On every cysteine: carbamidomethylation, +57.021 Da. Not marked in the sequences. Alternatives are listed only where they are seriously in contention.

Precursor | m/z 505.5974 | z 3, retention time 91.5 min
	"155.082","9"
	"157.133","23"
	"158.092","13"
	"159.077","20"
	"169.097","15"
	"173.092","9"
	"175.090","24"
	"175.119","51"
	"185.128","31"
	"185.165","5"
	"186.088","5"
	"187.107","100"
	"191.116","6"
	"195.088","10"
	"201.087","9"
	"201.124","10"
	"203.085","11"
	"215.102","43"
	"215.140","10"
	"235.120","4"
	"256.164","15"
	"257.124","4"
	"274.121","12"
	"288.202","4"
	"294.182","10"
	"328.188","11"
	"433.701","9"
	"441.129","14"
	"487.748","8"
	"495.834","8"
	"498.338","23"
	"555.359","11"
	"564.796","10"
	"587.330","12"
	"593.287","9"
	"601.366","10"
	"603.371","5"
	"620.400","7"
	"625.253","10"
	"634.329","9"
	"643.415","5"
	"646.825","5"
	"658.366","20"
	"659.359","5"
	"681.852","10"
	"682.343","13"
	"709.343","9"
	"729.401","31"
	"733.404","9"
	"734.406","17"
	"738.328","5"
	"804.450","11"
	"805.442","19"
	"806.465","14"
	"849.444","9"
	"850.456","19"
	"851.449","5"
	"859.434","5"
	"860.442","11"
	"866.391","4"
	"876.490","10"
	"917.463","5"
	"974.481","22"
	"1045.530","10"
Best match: DVIAAAGGMAAGHVFK, 99%
Mods: none | Elemental formula: C67H107N19O19S | Calculated mass: 1513.7711 Da | Matched intensity: 36% | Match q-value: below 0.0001 | Neutral mass: 1513.770 Da
Labelled peaks: 294.182 = y2+ | 587.330 = y5+ | 658.366 = y6+ | 729.401 = y7+ | 860.442 = y8+ | 917.463 = y9+ | 974.481 = y10+ | 487.748 = y10++ | 1045.530 = y11+ | 215.102 = b2+ | 328.188 = b3+ | 187.107 = a2+ | 186.088 = internal AGG | 256.164 = internal IAA | 257.124 = internal AAGG | 274.121 = internal MAA

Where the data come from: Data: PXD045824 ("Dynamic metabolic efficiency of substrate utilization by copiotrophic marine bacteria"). Organisms in this study: Alteromonas macleodii and Ruegeria pomeroyi DSS-3. Digest: trypsin. Which instrument? Orbitrap Fusion.